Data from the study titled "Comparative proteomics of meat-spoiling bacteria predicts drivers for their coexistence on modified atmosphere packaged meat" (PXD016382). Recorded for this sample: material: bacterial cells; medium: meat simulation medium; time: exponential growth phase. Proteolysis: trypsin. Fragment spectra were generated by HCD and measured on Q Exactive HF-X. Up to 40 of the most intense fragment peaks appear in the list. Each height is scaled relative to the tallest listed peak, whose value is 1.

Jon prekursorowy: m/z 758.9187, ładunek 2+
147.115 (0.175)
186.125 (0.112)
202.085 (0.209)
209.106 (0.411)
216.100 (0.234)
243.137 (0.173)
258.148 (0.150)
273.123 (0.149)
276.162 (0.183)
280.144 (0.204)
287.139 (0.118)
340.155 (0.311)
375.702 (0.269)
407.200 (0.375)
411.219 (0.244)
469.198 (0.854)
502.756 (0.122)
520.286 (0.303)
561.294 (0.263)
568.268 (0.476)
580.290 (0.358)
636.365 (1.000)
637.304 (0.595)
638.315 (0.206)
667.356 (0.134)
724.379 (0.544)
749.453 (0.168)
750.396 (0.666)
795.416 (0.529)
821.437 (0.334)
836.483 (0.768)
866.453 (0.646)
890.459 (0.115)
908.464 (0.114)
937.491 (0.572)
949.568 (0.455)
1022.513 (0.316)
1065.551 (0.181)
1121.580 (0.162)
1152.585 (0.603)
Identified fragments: 340.155 (b3) | 469.198 (b4) | 568.268 (b5) | 636.365 (y6) | 749.453 (y7) | 836.483 (y8) | 949.568 (y9)
Possible peptides:
* [-17.0265]-QDLEVISLPGAHVR (90%)
Elemental formula: C67H109N19O21
Theoretical neutral mass: 1515.8045 Da
Mass error: +12.1 ppm
Explained intensity: 29%
Bonds covered: 6 of 13
Likely interfering peptide: AHASNVGIASNVSQAAAGFLMEK (3+, m/z 758.39): 147.115 (y1) | 209.106 (b2) | 280.144 (b3) | 407.200 (y3) | 520.286 (y4) | 580.290 (b6) | 667.356 (y5) | 724.379 (y6) | 750.396 (b8) | 795.416 (y7) | 821.437 (b9) | 866.453 (y8) | 908.464 (b10) | 937.491 (y9) | 1022.513 (b11) | 1065.551 (y10) | 1121.580 (b12) | 1152.585 (y11)